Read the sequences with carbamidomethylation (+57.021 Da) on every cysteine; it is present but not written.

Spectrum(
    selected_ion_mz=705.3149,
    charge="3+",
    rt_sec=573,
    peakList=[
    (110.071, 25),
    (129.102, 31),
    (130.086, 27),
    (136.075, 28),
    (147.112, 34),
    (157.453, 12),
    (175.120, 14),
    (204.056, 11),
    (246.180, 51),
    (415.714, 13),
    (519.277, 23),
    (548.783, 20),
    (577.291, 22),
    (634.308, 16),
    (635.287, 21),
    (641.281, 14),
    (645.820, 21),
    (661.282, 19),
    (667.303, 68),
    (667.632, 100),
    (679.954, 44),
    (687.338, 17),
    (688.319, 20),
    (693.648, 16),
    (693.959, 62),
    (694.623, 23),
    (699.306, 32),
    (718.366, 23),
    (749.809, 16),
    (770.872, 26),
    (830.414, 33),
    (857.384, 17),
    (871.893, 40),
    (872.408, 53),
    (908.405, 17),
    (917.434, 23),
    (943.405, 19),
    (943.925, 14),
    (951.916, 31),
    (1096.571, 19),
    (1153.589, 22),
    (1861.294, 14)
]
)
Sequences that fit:
  NPCSDSYHGPSAHSEIEVK (prob. 90%)
Modifications: only the fixed ones
Theoretical neutral mass: 2112.9171 Da
Explained intensity: 41%
Cleavages seen: 8 of 18
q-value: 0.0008
Observed mass: 2112.923 Da
Annotation: 147.112 is y1 | 246.180 is y2 | 1096.571 is y10 | 548.783 is y10++ | 1153.589 is y11 | 577.291 is y11++ | 645.820 is y12++ | 770.872 is y14++ | 871.893 is y16++ | 951.916 is y17++ | 129.102 is y1-H2O | 130.086 is y1-NH3 | 718.366 is y13-H2O++ | 943.405 is y17-NH3++ | 699.306 is prec-H2O+++ | 110.071 is immonium H | 136.075 is immonium Y

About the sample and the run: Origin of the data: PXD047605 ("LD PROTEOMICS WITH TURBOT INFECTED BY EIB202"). Species sampled: Scophthalmus maximus. Experimental condition: material: liver lipid droplets; time: 48 hours post-injection; treatment: PBS injection (control). Protease used: trypsin. Mass spectrometer Q Exactive HF, fragmentation HCD.